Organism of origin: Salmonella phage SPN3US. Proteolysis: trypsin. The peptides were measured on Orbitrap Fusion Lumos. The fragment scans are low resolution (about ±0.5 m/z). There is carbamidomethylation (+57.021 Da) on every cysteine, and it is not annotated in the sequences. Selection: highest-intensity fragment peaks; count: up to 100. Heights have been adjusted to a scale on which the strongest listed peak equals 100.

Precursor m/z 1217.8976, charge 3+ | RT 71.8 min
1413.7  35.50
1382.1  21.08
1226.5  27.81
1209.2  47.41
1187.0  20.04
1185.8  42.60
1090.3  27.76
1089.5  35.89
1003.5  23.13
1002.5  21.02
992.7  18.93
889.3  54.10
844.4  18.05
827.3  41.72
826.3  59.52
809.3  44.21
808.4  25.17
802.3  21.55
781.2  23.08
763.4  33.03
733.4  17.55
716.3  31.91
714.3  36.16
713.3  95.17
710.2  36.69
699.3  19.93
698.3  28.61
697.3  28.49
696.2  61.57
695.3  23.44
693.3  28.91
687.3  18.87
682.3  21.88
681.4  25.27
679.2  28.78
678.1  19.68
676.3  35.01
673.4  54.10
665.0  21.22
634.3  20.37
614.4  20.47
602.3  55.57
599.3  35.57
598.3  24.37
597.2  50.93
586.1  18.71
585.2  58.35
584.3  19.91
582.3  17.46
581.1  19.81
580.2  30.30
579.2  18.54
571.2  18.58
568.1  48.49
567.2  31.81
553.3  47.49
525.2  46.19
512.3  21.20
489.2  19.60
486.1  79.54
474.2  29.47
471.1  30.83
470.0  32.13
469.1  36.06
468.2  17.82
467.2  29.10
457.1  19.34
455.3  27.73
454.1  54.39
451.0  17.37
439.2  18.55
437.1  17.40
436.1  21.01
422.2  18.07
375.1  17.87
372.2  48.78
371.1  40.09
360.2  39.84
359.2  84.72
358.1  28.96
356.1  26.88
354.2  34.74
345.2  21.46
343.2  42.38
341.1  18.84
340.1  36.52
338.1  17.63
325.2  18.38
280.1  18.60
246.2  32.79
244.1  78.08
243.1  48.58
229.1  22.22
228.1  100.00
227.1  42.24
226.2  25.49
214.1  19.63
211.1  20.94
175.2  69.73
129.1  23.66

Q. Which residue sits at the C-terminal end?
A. Residue: arginine (R).

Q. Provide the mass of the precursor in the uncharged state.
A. 3650.671 Da, the result of (m/z minus 1.00728) times 3.

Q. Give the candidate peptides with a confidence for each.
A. VQDQNQIPELNVYQCGTYQM(ox)HSLSEAQDIAR
Match probability: 99%

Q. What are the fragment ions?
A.
  175.2 y1
  211.1 b2-NH3
  228.1 b2
  246.2 y2
  325.2 b3-H2O
  343.2 b3
  359.2 y3
  454.1 b4-NH3
  474.2 y4
  567.2 b5-H2O
  568.1 b5-NH3
  584.3 y5-H2O
  585.2 b5
  586.1 b5 M+1
  602.3 y5
  673.4 y6
  687.3 y12(2+)
  695.3 b6-H2O
  696.2 b6-NH3
  697.3 b6-NH3 M+1
  713.3 b6
  714.3 b6 M+1
  802.3 y7
  808.4 b7-H2O
  826.3 b7
  889.3 y8
  1002.5 y9
  1089.5 y10
  1090.3 y10 M+1
  1226.5 y11
  1382.1 b23(2+)
  1413.7 y24(2+)